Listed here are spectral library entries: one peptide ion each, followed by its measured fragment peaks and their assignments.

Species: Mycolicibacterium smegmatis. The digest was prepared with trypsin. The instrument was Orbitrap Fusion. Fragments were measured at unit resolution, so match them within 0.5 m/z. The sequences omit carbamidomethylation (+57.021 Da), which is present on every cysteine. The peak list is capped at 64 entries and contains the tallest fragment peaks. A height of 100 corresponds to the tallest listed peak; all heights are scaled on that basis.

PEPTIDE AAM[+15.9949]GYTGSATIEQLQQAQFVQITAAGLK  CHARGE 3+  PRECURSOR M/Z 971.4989
129.13 45 y1-H2O
136.17 52 Imm-Y
147.10 54 y1
155.10 28
175.04 42
183.02 48
200.14 40
228.25 39
240.12 45
258.11 66
276.13 31
300.21 30
311.17 32
317.15 33 y3
328.08 35
339.16 33
347.07 52 b4
371.27 30
388.19 33 y4
423.37 30
440.31 27
459.37 47 y5
510.14 49 b5
523.35 30
552.29 31
560.40 60 y6
579.78 39
585.31 35
586.36 39
588.41 32 y11^2
593.56 37
640.23 31
642.34 30
653.30 30
673.64 33
675.90 28
753.48 27
755.50 35
776.61 28
781.37 29
788.56 35
801.51 48 y8
802.48 57
808.67 27 y15^2
862.14 50
900.61 65 y9
901.63 68
908.93 32
927.38 65 b10
966.29 30
1004.54 31
1022.50 34 b11-H2O
1047.67 100 y10
1058.58 37
1064.52 30
1085.05 43
1101.10 38
1118.41 28
1158.68 31
1169.72 30 b12
1246.76 68 y12
1247.78 28 y12+i
1298.73 29 b25^2
1375.08 29
Match confidence: very high, 99%

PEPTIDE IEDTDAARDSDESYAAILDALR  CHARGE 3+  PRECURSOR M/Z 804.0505
129.12 59
136.11 100 Imm-Y
147.17 36
157.04 53
159.07 54
173.11 32
175.13 58 y1
183.18 58
185.11 41
199.12 41
200.16 85
201.16 48
215.15 62 a2
217.12 27
226.11 39
227.16 35
228.14 56
229.15 31
243.17 47 b2
244.18 28
256.20 35
288.23 45 y2
359.22 71 y3
385.13 27
386.22 30 y7^2
399.37 27
404.19 30
414.41 29
431.53 27
472.19 37
474.37 41 y4
516.25 30
539.22 41
557.29 30
580.37 27
587.31 63 y5
588.35 28 y5+i
604.35 26
616.28 27
679.46 29
694.45 27 b13-H2O^2
700.51 67 y6
728.23 31
732.85 33
734.21 28
748.43 33
771.50 71 y7
772.59 31 y7+i
793.42 30
842.53 67 y8
843.52 30 y8+i
868.30 34
903.80 28
906.31 26
912.26 26 b17^2
919.24 41 y17^2
937.26 34
976.90 36 y18^2
1005.62 34 y9
1042.65 34
1084.71 74 y20^2
1085.58 43
1149.19 54 y21^2
1177.74 31
Match confidence: very high, 99%

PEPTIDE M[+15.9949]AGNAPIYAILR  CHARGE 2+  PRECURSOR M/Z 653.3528
127.06 10
129.08 7
130.12 7
136.13 7 Imm-Y
143.13 7
155.09 9
157.16 11 y1-H2O
159.09 11
167.13 10
171.17 7
175.14 26 y1
183.13 18
185.11 15
191.07 38 a2
199.22 7
201.15 7 b2-H2O
211.15 6
215.20 9
219.11 35 b2
232.20 8
246.21 9
253.10 8
276.12 8 b3
280.15 12
298.26 12
314.19 8
324.12 8
326.25 9
345.18 8
362.16 8 a4
380.17 7
383.23 9 y3-H2O
390.13 11 b4
397.19 12
401.28 8 y3
423.38 9 y7^2
445.28 9
461.20 23 b5
462.25 6 b5+i
472.30 10 y4
517.26 11
524.31 11
613.36 8
614.17 9
635.49 21 y5
661.40 7
662.34 8
670.17 9
748.49 6 y6
763.30 7
775.58 8
798.49 10
819.03 12
845.59 100 y7
846.60 27 y7+i
897.52 7
916.61 21 y8
917.64 7 y8+i
968.59 8
1030.60 15 y9
1039.64 9
1087.62 35 y10
1088.62 10 y10+i
1225.71 6
Match confidence: very high, 99%

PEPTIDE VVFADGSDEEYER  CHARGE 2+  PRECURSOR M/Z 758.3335
120.22 32 Imm-F
129.16 13
130.11 10
136.13 14 Imm-Y
147.11 8
157.16 7 y1-H2O
159.03 14
171.11 100 a2
172.01 8
173.05 11
175.11 26 y1
191.16 36
193.11 24
199.15 78 b2
200.18 8
216.13 7
219.12 39
221.12 17
225.06 7
229.15 7
247.04 8
273.16 7
290.18 13
299.10 11
301.25 11
308.12 18
318.22 10 a3
334.22 15
341.23 10
346.24 15 b3
358.10 7
403.26 8
442.59 7
467.22 15 y3
493.22 9
518.25 7
548.22 7
584.54 7
594.16 8
596.27 27 y4
639.21 11
648.39 9 a7
656.50 9
659.10 8
677.40 10
708.30 7 y5-NH3
725.33 26 y5
726.32 9 y5+i
738.35 7
796.46 9
840.44 13 y6
897.22 7
924.64 10
927.48 18 y7
984.44 83 y8
985.41 16 y8+i
1081.37 7 y9-H2O
1095.58 13
1099.44 81 y9
1100.48 23 y9+i
1170.52 73 y10
1171.50 22 y10+i
1317.56 64 y11
1318.54 22 y11+i
Match confidence: very high, 99%

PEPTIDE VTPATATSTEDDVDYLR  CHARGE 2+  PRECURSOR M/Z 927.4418
128.08 16
129.14 34
130.03 16
141.06 61
145.07 12
155.05 16
169.08 100
173.10 31 a2
175.09 61 y1
186.22 16
201.25 12 b2
226.09 14
252.16 59
253.21 12
270.25 80 a3 or y2-H2O
280.39 18
298.16 21 b3
313.16 17
323.23 34
324.16 18
334.50 12
341.13 36
390.34 21
416.38 14
423.56 16
424.35 45
434.19 15 y3-NH3
442.24 21 a5
451.26 64 y3
452.20 33
482.24 13
505.23 21
511.21 16
523.43 17 b6-H2O
566.23 33 y4
665.34 26 y5
719.41 15
729.88 13
734.86 21
780.38 53 y6
781.30 13 y6+i
809.68 26
818.54 56
827.63 32 y15^2
845.47 16
847.35 16
848.30 14
895.51 32 y7
896.49 20 y7+i
912.46 15
976.39 12
1024.43 35 y8
1025.54 20 y8+i
1125.58 50 y9
1126.59 34 y9+i
1137.48 13
1176.46 14
1212.66 53 y10
1213.58 56
1313.68 48 y11
1314.64 55
1315.61 14
1384.69 22 y12
1385.73 18 y12+i
Match confidence: very high, 99%

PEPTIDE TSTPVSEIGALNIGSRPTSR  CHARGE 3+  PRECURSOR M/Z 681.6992
127.13 4
143.12 7
159.09 6
161.09 5 a2
169.13 32
170.10 5
171.07 16 b2-H2O
175.18 8 y1
187.07 4
189.17 5 b2
197.17 11
199.18 4
217.17 3
225.18 3
226.11 5
228.07 5
246.19 4
272.13 8 b3-H2O
280.22 12
284.15 6
298.24 5
299.19 3
343.16 3
413.38 8
414.31 3
460.32 8 y4
546.40 4
551.23 5
585.39 9 y17^3
586.15 9 b12^2 or y11^2
586.98 6
607.36 6
613.51 20
615.04 54 y12^2
616.13 6
619.20 5
671.37 20
672.05 38
673.38 3
727.05 4
736.24 22 y14^2
737.20 4
743.30 5
770.80 15 y15-H2O^2 or y15-NH3^2
779.45 66 y15^2
780.10 94
781.27 5
829.32 32 y16^2
830.03 10
833.72 4
834.66 4
856.48 4 y8-NH3
869.24 9
877.79 100 y17^2
878.63 31
891.54 4 b18^2
898.57 5
928.31 13 y18^2
929.28 4
932.50 4
933.69 5
947.59 3
970.54 6 y9-NH3
1211.69 3
Match confidence: very high, 99%